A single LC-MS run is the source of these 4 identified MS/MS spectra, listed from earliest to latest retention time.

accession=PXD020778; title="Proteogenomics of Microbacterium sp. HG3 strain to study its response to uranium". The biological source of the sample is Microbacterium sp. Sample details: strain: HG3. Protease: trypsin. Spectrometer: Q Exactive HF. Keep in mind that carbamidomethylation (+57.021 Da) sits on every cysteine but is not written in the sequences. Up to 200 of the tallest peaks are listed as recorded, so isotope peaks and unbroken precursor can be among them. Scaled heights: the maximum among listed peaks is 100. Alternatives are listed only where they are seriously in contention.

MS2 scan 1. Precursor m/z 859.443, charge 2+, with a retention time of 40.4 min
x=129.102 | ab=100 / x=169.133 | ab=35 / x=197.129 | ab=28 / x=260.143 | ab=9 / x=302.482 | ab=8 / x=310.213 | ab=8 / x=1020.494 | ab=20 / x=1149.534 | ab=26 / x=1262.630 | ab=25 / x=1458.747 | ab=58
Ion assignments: 1020.494 y10, 1149.534 y11, 1262.630 y12, 1458.747 y14, 260.143 b2, 169.133 internal PV-CO, 197.129 internal PV, 310.213 internal PVI
Interpretation: MKPVIESTVGIRGTDD
P(correct): 0.90
Next best: nothing close
Monoisotopic mass: 1716.8716 Da

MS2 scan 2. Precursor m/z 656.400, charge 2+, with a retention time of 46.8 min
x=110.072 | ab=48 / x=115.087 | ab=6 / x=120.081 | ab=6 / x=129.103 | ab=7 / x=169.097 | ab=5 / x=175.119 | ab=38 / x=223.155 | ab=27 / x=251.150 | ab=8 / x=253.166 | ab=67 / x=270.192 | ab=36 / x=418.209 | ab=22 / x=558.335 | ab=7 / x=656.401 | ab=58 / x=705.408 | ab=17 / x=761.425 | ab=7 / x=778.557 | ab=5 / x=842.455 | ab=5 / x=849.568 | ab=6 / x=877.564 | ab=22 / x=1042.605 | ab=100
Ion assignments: 175.119 y1, 761.425 y7, 1042.605 y10, 270.192 b2, 877.564 b9, 418.209 y3-NH3, 253.166 b2-NH3, 849.568 a9, 656.401 precursor^2, 169.097 internal PA
Interpretation: IRPAIAALAPYR
P(correct): 0.90
Next best: nothing close
Monoisotopic mass: 1310.7823 Da

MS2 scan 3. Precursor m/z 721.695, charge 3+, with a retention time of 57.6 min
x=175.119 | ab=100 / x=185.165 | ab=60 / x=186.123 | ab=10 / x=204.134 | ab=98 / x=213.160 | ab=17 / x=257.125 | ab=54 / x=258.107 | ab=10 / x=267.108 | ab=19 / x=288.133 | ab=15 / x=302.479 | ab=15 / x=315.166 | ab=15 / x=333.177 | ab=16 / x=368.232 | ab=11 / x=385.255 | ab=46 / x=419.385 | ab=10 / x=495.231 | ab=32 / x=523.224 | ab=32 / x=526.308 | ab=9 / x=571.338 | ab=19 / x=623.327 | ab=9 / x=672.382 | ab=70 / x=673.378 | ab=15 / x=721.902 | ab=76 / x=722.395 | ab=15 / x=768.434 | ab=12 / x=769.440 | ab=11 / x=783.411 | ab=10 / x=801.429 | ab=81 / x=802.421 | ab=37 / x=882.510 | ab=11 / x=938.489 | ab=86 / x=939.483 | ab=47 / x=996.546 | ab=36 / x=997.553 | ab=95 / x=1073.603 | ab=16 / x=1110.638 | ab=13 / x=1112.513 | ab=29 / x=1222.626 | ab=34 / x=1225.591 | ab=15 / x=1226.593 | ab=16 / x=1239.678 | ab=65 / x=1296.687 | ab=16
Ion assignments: 175.119 y1, 385.255 y3, 571.338 y4, 672.382 y5, 801.429 y6, 938.489 y7, 1222.626 y10, 257.125 b3, 523.224 b5, 1112.513 b11, 1225.591 b12, 368.232 y3-NH3, 783.411 y6-H2O, 495.231 a5, 258.107 internal QE, 267.108 internal EH, 288.133 internal TW, 1226.593 b12 isotope
Interpretation: GAQEHGTFINGLHETWPIR
P(correct): 0.99
Next best: nothing close
Monoisotopic mass: 2162.0657 Da
Likely interfering peptide: RANALLELDIEGK, charge 2, m/z 721.40; its peaks: 204.134 y2, 333.177 y3, 526.308 b5, 768.434 b7, 996.546 b9

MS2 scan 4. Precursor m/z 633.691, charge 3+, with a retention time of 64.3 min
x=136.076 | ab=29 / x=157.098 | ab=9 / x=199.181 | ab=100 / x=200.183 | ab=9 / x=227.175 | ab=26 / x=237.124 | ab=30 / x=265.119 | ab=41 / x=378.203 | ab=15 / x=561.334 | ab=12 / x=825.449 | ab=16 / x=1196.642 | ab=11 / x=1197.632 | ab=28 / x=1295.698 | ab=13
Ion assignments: 561.334 y5, 825.449 y7, 1196.642 y11, 1295.698 y12, 227.175 b2, 199.181 a2, 157.098 internal VG, 237.124 internal TY-CO, 265.119 internal TY, 378.203 internal LTY, 136.076 immonium Y, 200.183 a2 isotope
Interpretation: LLTYIVGADKTYTATIR
P(correct): 0.90
Next best: nothing close
Monoisotopic mass: 1898.0513 Da